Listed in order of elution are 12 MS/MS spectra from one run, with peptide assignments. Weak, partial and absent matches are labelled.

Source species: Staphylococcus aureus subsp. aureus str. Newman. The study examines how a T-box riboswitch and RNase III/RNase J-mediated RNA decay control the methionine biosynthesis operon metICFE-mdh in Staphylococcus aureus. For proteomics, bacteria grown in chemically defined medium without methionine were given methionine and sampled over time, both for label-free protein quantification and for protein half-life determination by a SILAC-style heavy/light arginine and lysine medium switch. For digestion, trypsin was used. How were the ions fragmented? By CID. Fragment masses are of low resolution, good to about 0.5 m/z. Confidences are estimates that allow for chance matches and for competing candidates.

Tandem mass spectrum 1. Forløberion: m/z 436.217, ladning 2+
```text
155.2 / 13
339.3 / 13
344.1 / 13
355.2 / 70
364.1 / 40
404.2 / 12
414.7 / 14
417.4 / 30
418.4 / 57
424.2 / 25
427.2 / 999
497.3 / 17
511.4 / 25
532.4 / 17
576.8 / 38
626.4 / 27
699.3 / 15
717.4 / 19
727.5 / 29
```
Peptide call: SGTEDVQK(+8) - 0.98
Chemical formula: C28[13C]6H58N8[15N]2O16
Share of listed intensity explained: 78%
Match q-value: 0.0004
Measured neutral mass: 870.419 Da
Peak annotations: 427.2 precursor-H2O++; 355.2 y6-H2O++; 727.5 y6; 626.4 y5; 717.4 b7; 155.2 y1

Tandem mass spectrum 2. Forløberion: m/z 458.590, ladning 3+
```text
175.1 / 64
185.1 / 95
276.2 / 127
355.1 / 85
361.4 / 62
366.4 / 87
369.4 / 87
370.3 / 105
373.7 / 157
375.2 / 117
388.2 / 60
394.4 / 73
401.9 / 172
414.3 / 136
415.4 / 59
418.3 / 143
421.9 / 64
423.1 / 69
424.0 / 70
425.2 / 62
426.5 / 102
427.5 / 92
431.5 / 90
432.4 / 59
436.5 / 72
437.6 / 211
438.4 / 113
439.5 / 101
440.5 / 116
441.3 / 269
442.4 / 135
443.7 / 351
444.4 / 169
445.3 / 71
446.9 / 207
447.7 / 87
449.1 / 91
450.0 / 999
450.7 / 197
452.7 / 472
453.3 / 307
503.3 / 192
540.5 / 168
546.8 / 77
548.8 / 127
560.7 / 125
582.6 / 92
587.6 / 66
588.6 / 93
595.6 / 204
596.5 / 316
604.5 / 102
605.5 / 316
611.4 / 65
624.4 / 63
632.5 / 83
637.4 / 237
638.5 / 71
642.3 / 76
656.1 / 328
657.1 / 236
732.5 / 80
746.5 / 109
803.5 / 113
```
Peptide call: no peptide assigned
Measured neutral mass: 1372.748 Da

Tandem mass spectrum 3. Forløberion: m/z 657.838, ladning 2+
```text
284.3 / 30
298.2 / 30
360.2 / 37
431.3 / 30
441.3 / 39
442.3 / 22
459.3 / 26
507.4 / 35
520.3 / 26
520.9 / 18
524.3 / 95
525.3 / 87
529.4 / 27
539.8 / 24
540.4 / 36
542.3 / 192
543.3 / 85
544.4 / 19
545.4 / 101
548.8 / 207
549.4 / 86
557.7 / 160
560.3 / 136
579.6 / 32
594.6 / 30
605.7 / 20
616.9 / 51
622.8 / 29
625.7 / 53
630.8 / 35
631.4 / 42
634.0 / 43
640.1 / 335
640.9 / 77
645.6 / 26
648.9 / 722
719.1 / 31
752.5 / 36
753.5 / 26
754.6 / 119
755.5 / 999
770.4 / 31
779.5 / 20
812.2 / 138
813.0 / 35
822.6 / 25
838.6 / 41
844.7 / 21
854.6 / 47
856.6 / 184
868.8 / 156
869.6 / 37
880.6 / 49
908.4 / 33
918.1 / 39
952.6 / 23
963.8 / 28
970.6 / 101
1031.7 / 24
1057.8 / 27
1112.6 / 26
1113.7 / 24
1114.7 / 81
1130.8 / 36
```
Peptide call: SLGSNTPINM(ox)VR(+10) - 0.99
Chemical formula: C47[13C]6H93N13[15N]4O19S
Share of listed intensity explained: 56%
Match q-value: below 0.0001
Measured neutral mass: 1313.661 Da
Peak annotations: 755.5 y6; 648.9 precursor-H2O++; 542.3 b6-H2O; 856.6 y7; 557.7 y10++; 560.3 b6; 970.6 y8; 545.4 y4; 543.3 b6-H2O 13C; 1114.7 y10; 838.6 y7-H2O; 441.3 b5-H2O; 752.5 b8-H2O; 1130.8 b11; 770.4 b8; 284.3 y2; 529.4 y9++; 1112.6 b11-H2O; 459.3 b5; 952.6 y8-H2O

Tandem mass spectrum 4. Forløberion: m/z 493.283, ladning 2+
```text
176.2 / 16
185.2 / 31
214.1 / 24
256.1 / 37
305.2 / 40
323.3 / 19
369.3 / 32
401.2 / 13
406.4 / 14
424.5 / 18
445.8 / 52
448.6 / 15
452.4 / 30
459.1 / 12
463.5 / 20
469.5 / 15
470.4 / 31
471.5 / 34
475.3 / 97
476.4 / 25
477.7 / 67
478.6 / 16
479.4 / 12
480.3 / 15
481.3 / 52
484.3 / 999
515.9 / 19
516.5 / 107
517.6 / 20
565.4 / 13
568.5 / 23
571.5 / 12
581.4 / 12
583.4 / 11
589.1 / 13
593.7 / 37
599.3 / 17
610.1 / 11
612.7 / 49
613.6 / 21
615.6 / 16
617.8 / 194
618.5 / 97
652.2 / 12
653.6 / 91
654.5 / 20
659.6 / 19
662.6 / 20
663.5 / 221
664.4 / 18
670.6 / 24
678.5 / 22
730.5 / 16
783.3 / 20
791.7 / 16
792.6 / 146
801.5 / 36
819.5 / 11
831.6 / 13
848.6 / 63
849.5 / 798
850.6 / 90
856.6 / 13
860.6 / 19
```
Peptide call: K(+8)GEFFIAR(+10) - 0.99
Chemical formula: C34[13C]12H70N6[15N]6O11
Share of listed intensity explained: 64%
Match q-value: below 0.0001
Measured neutral mass: 984.551 Da
Peak annotations: 484.3 precursor-H2O++; 849.5 y7; 663.5 y5; 792.6 y6; 516.5 y4; 850.6 y7 13C; 305.2 b3-H2O; 256.1 y2; 801.5 b7; 369.3 y3; 470.4 b4; 185.2 y1; 452.4 b4-H2O; 517.6 y4 13C; 664.4 y5 13C

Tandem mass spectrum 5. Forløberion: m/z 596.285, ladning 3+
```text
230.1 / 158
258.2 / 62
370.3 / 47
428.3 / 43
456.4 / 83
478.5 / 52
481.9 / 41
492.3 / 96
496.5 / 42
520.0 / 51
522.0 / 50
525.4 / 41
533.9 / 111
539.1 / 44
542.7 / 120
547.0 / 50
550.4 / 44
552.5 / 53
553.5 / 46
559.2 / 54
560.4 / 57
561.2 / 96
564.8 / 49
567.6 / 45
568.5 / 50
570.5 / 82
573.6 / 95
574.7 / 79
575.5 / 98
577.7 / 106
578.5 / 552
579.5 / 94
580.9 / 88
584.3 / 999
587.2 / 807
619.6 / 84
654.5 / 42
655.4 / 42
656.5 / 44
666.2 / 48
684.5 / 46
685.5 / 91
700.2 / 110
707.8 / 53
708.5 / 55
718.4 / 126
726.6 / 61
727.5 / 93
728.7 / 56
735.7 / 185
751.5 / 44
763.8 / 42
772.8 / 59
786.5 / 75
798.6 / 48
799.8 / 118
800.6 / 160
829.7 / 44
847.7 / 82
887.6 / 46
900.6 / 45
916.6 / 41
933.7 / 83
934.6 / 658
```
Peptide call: K(+8)GEMVDMTTTDNGLTR(+10) - 0.60
Measured neutral mass: 1785.833 Da
Peak annotations: 492.3 b9-H2O++; 685.5 y6; 456.4 y4; 570.5 y5; 786.5 y7; 560.4 y10++; 887.6 y8; 900.6 b8; 751.5 b14++

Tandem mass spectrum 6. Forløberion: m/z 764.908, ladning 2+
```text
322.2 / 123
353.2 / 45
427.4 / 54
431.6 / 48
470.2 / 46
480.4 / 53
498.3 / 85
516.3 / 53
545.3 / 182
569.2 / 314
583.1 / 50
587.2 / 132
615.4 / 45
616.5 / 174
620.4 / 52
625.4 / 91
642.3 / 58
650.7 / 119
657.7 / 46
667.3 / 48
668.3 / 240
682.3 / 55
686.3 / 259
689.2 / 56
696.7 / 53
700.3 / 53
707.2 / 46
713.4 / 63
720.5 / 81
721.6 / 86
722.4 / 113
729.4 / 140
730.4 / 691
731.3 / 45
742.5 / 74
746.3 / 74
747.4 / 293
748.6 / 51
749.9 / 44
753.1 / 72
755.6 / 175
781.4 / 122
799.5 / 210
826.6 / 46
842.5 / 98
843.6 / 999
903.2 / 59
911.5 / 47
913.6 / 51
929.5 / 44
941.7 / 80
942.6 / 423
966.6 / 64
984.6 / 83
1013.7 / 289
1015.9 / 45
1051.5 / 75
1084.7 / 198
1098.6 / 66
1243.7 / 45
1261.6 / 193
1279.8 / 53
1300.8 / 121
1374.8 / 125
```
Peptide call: EVSEAAVLNANYIK(+8) - 0.99
Chemical formula: C61[13C]6H109N15[15N]2O23
Share of listed intensity explained: 66%
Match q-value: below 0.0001
Measured neutral mass: 1527.801 Da
Peak annotations: 843.6 y7; 730.4 y6; 942.6 y8; 569.2 b6-H2O; 1013.7 y9; 686.3 b7; 668.3 b7-H2O; 799.5 b8; 1084.7 y10; 1261.6 b12; 545.3 y4; 616.5 y5; 587.2 b6; 1374.8 b13; 781.4 b8-H2O; 1300.8 y12; 498.3 b5-H2O; 984.6 b10; 1098.6 b11; 966.6 b10-H2O; 713.4 y6-NH3; 427.4 b4-H2O; 516.3 b5; 913.6 b9; 826.6 y7-NH3; 1243.7 b12-H2O; 731.3 y6 13C

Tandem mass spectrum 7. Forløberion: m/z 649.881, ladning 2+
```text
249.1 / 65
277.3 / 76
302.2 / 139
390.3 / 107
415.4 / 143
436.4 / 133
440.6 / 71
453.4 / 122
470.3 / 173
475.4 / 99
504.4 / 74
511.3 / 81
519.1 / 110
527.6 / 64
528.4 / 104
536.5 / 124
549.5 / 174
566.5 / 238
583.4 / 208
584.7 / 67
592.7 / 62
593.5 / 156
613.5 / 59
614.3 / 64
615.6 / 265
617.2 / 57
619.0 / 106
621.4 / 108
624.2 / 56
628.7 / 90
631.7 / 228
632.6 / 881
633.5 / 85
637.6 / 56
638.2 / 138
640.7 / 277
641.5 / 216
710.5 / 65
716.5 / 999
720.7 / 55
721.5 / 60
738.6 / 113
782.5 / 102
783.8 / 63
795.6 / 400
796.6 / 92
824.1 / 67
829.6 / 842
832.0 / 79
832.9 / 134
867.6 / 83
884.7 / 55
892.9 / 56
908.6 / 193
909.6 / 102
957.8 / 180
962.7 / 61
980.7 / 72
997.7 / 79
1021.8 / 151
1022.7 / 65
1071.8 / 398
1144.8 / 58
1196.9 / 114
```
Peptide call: LNNQITSIIFK(+8) - 0.99
Chemical formula: C53[13C]6H99N13[15N]2O17
Share of listed intensity explained: 42%
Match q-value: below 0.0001
Measured neutral mass: 1297.747 Da
Peak annotations: 716.5 y6; 829.6 y7; 1071.8 y9; 615.6 y5; 583.4 b5; 957.8 y8; 470.3 b4; 593.5 y10++; 415.4 y3; 302.2 y2; 536.5 y9++; 453.4 b4-NH3; 528.4 y4; 867.6 b8-NH3; 997.7 b9; 980.7 b9-NH3; 1144.8 b10; 884.7 b8

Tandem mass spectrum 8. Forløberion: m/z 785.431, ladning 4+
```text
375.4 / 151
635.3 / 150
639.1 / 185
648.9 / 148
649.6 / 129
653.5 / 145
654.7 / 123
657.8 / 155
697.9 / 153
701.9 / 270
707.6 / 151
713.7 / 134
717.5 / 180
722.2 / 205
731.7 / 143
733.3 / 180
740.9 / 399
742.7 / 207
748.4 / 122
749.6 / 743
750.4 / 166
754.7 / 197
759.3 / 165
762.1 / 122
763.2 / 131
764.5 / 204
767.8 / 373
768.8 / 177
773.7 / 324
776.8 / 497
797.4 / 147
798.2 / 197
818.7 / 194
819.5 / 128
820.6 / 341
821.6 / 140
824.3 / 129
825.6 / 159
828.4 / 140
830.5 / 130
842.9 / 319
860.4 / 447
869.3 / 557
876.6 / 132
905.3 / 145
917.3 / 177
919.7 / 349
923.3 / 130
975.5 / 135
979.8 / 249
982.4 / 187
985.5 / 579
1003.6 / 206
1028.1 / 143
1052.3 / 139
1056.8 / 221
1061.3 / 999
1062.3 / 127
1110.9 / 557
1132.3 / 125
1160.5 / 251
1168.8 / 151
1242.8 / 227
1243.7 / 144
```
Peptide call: ALVQIHHGGAQALPELTPDGDVVAPSPISLK(+8) - 0.90
Chemical formula: C134[13C]6H228N36[15N]2O43
Share of listed intensity explained: 37%
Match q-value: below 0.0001
Measured neutral mass: 3137.695 Da
Peak annotations: 1061.3 b21++; 749.6 y7; 1110.9 b22++; 869.3 b17++; 740.9 b22+++; 919.7 y9; 820.6 y8; 1160.5 b23++; 1003.6 b20++; 818.7 b16++; 750.4 y7 13C; 375.4 y7++; 653.5 y13++; 821.6 y8 13C; 1052.3 b21-H2O++; 762.1 b15++

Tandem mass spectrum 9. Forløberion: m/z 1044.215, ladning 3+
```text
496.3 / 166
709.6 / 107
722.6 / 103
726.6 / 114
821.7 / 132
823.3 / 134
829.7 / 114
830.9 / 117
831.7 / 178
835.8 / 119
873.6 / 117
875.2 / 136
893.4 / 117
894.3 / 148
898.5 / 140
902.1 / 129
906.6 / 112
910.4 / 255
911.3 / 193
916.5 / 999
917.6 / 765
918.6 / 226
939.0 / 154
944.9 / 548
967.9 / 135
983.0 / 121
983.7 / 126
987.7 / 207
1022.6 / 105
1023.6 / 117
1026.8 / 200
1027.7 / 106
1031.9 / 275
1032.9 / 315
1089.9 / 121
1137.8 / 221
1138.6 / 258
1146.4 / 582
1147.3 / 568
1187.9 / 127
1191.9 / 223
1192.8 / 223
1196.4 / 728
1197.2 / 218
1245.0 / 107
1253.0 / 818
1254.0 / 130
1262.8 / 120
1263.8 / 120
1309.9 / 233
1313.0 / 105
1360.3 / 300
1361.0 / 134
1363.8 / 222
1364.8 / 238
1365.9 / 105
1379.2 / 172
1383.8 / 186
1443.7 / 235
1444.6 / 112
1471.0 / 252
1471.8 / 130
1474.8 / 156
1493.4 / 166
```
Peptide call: ALDLTLLVN(deam)DKDASPTVTAFKPNTNDEVK - 0.55; alternatively ALDLTLLVNDKDASPTVTAFKPNTNDEVK isolated at M+1 - 0.10; alternatively ALDLTLLVNDKDASPTVTAFKPNTN(deam)DEVK - 0.05
Measured neutral mass: 3129.623 Da
Peak annotations for the leading candidate: 916.5 y8; 1253.0 y23++; 1196.4 y22++; 1146.4 y21++; 944.9 y26+++; 1031.9 y19++; 910.4 y17++; 1471.0 b14; 1364.8 y12 13C; 1443.7 b27++; 1191.9 y10; 1363.8 y12; 1383.8 b13; 1379.2 b26++; 496.3 b5-H2O; 898.5 y8-H2O; 967.9 y18++; 1471.8 b14 13C; 1262.8 y11; 1263.8 y11 13C; 830.9 y15++; 722.6 b7-H2O

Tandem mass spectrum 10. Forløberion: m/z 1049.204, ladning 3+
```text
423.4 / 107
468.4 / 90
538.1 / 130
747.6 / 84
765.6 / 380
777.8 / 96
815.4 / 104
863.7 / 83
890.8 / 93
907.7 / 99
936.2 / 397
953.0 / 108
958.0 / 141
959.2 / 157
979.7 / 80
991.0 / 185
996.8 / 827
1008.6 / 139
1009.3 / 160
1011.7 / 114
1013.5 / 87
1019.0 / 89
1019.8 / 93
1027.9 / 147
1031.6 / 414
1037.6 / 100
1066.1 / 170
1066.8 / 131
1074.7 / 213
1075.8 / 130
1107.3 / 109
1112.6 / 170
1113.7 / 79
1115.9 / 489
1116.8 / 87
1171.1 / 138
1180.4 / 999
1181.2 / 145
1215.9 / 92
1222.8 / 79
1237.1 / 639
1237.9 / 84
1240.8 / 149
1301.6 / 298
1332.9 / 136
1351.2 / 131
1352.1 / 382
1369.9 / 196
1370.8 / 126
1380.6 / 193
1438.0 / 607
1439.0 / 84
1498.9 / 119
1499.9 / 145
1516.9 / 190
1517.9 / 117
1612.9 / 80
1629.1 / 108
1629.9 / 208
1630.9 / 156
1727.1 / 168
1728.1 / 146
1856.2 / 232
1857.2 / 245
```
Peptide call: unassigned
Measured neutral mass: 3144.590 Da

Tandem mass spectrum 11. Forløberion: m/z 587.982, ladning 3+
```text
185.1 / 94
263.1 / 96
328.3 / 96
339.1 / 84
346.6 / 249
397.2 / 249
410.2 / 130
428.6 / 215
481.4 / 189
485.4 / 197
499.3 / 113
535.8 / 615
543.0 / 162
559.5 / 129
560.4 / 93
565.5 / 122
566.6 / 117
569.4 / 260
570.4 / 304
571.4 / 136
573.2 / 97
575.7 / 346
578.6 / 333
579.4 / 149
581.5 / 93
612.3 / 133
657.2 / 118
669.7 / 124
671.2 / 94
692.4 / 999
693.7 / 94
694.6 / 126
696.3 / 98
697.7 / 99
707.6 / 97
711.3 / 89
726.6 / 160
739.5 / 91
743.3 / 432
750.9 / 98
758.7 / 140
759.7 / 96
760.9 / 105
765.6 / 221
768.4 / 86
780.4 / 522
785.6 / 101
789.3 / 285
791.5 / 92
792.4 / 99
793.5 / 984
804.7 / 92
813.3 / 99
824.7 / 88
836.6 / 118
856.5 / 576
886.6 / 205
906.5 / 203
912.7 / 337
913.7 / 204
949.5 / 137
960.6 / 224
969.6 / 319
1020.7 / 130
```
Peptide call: ALGADAIMLITPYYNK(+8) - 0.99
Chemical formula: C75[13C]6H128N16[15N]2O23S
Share of listed intensity explained: 43%
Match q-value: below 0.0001
Measured neutral mass: 1760.924 Da
Peak annotations: 692.4 y5; 793.5 y6; 535.8 b11++; 856.5 b9; 743.3 b8; 575.7 y9++ or b12-H2O++; 969.6 b10; 397.2 y6++; 906.5 y7; 485.4 b10++; 612.3 b7; 410.2 b5-H2O; 499.3 b6; 760.9 y13++; 185.1 b2; 804.7 b15++

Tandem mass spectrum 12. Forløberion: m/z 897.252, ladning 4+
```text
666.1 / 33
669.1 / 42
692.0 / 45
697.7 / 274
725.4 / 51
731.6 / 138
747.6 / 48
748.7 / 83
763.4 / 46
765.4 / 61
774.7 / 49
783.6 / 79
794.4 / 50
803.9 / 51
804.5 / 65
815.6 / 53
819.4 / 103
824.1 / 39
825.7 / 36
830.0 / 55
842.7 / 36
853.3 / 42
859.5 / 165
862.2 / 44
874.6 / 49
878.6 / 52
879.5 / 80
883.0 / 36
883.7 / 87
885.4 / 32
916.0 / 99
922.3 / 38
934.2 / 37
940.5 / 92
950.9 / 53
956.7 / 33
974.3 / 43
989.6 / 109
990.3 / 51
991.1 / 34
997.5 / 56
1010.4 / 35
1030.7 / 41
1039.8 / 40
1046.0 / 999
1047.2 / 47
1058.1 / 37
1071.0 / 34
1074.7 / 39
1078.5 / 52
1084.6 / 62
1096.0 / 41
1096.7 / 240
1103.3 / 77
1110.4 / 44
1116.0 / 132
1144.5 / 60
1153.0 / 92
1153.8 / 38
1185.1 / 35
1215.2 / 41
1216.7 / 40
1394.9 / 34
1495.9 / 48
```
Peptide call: AK(+8)GLLSIIDNTFLTPYLSTPLAEGADIVLHSATK(+8) - 0.90
Chemical formula: C151[13C]12H265N35[15N]4O50
Share of listed intensity explained: 45%
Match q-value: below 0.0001
Measured neutral mass: 3584.979 Da
Peak annotations: 1046.0 y20++; 697.7 y20+++ or b13++; 1096.7 y21++; 859.5 y17++ or y8-NH3; 731.6 y21+++; 916.0 y18++; 1153.0 y22++; 748.7 b14++; 804.5 b8; 763.4 y7; 1394.9 b13